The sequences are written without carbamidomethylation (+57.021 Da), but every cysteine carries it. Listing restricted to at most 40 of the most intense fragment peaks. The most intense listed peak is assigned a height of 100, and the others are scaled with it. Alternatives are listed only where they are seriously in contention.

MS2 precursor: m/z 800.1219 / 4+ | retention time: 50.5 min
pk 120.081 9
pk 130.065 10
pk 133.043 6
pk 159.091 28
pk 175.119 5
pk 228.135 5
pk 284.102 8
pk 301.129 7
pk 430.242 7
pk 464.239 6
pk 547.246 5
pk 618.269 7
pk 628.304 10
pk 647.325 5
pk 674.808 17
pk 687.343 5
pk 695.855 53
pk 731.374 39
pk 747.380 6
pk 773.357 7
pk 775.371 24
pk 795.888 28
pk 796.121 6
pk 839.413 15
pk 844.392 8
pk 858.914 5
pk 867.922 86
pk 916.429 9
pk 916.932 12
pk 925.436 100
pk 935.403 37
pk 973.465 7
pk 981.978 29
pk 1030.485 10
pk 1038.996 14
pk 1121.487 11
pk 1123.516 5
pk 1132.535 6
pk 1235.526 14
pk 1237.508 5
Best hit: DLRENFCWNLDGSEAPWCFTLRPGTR
How sure: 0.99
Error: -0.7 ppm; Explained intensity: 92%; Residues whose order the peaks leave open: D1-N5, W17-R22, P23-T25
Fragment ions: 175.119: y1 +R, 430.242: y4 +PGT, 647.325: y10^2, 695.855: y11^2 +P, 464.239: y11^3, 731.374: y12^2 +A, 795.888: y13^2 +E, 839.413: y14^2 +S, 867.922: y15^2 +G, 925.436: y16^2 +D, 981.978: y17^2 +L, 1038.996: y18^2 +N, 628.304: b5, 775.371: b6 +F, 935.403: b7 +C, 1121.487: b8 +W, 1235.526: b9 +N, 618.269: b9^2, 674.808: b10^2 +L, 687.343: y11-NH3^2, 858.914: y15-H2O^2, 916.429: y16-H2O^2, 973.465: y17-NH3^2, 1030.485: y18-NH3^2, 1123.516: y19-NH3^2, 747.380: a6, 228.135: internal NL, 301.129: internal WN, 120.081: imm F, 133.043: imm C(cam), 159.091: imm W, 916.932: y16-H2O^2+i

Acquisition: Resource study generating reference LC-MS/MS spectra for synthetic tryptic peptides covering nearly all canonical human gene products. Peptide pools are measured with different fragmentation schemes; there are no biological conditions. Recorded for this sample: run type: standard. How were the ions fragmented? By HCD. Material: synthetic peptides.